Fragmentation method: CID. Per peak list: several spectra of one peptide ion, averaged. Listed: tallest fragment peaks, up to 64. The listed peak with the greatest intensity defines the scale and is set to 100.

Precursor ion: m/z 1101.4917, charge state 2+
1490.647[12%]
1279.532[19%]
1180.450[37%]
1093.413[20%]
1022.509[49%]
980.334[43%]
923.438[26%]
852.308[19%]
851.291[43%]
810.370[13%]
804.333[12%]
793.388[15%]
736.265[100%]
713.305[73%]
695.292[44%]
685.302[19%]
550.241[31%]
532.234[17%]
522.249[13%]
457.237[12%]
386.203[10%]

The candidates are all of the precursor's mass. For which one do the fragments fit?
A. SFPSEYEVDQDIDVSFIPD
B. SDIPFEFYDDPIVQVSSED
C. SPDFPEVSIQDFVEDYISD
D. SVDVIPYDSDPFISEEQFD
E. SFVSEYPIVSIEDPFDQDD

It's E: SFVSEYPIVSIEDPFDQDD. Ion types: b and y; matched: 0 for A, 0 for B, 0 for C, 0 for D and 11 for E.

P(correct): 99%
Fragment matches: y6 = 736.27, y7 +D = 851.29, y8 +E = 980.33, y9 +I = 1093.41, y10 +S = 1180.45, y11 +V = 1279.53, b5 = 550.24, b6 +Y = 713.31, b7 +P = 810.37, b8 +I = 923.44, b9 +V = 1022.51, b5-H2O = 532.23, b6-H2O = 695.29, a5 = 522.25, a6 = 685.30, y7 13C = 852.31